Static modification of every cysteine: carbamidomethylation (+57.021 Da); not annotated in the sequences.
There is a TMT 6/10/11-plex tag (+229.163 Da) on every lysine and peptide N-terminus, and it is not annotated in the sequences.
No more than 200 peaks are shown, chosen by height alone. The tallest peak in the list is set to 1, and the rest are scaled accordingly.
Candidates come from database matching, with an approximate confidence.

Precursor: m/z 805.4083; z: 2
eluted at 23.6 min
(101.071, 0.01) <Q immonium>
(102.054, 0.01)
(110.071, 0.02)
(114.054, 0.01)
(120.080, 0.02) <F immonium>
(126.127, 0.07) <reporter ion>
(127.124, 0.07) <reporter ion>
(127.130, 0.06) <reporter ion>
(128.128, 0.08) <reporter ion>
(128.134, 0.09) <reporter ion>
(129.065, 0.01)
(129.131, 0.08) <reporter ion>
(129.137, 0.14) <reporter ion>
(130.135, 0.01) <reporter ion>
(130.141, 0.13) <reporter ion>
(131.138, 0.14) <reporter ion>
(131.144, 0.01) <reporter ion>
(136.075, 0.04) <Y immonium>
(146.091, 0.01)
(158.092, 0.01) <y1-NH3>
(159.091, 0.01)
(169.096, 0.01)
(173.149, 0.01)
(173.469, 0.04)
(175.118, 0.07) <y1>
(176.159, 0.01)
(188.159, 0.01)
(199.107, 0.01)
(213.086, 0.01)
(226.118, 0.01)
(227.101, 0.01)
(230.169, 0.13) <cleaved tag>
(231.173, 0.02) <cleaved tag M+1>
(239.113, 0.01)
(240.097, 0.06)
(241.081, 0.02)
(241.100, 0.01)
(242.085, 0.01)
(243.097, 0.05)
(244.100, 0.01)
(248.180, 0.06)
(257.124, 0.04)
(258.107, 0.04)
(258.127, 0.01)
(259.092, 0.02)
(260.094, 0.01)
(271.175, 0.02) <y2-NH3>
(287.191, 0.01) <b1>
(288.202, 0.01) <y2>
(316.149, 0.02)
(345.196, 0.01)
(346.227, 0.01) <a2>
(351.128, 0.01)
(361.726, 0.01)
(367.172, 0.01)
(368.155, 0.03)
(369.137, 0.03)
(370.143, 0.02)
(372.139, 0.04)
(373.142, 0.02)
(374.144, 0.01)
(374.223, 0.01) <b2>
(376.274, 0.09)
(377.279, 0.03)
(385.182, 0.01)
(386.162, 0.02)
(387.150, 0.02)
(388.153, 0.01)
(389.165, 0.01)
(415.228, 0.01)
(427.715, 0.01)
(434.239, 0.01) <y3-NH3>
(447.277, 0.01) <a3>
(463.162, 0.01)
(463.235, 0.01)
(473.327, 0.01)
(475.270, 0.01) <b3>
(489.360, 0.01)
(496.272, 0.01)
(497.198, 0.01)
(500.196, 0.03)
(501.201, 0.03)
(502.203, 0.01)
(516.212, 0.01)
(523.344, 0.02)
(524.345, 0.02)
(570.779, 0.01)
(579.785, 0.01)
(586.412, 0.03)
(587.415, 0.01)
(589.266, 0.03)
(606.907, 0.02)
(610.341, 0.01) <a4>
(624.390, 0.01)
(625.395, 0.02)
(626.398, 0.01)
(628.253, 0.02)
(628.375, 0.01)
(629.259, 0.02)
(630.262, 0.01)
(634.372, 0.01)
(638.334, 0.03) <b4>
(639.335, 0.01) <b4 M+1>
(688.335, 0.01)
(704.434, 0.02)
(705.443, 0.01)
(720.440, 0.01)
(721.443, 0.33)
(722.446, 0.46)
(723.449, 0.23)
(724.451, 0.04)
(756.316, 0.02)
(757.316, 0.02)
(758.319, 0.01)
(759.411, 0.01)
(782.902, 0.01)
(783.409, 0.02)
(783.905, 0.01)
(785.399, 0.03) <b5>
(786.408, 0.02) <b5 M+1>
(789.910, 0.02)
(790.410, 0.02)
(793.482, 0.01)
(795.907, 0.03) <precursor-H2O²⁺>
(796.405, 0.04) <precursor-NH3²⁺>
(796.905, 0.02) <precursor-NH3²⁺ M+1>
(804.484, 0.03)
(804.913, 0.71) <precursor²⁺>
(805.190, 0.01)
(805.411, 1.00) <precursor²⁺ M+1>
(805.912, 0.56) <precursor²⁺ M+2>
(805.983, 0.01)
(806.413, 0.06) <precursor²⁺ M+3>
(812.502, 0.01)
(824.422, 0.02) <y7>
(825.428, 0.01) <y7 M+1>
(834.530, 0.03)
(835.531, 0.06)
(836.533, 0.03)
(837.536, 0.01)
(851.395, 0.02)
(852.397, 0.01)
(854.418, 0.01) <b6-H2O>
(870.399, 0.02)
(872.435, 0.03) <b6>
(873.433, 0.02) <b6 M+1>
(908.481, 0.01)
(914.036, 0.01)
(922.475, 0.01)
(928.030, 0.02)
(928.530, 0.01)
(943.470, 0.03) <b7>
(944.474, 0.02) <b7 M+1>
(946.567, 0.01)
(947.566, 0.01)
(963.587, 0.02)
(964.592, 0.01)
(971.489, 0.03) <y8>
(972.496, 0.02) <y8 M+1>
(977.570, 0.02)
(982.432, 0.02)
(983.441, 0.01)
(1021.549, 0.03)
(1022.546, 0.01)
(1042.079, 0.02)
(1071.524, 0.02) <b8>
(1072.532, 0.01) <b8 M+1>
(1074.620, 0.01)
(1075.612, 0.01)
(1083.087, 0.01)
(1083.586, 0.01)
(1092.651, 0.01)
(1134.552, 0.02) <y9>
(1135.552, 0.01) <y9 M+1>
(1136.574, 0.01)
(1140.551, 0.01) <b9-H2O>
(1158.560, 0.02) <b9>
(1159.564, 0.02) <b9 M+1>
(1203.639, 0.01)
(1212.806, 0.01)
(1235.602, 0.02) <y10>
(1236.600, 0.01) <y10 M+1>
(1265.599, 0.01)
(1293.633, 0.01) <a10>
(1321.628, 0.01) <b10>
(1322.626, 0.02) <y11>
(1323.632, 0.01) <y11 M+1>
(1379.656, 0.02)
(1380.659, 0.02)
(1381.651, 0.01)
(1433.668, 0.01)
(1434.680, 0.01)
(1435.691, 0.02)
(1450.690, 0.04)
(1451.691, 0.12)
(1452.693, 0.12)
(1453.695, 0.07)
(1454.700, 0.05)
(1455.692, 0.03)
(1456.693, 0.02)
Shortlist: {"GSTYFSAQSYLR isolated at M+1": "strong, 90%"}
Formula: C70[13C]4H110N17[15N]O22
Measured neutral mass: 1608.802 Da (M+1 peak)

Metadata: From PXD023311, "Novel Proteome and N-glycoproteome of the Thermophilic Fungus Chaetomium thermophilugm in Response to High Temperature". Taxonomy: Thermochaetoides thermophila. The proteins had been digested by trypsin. How were the spectra acquired? On Q Exactive Plus, using HCD.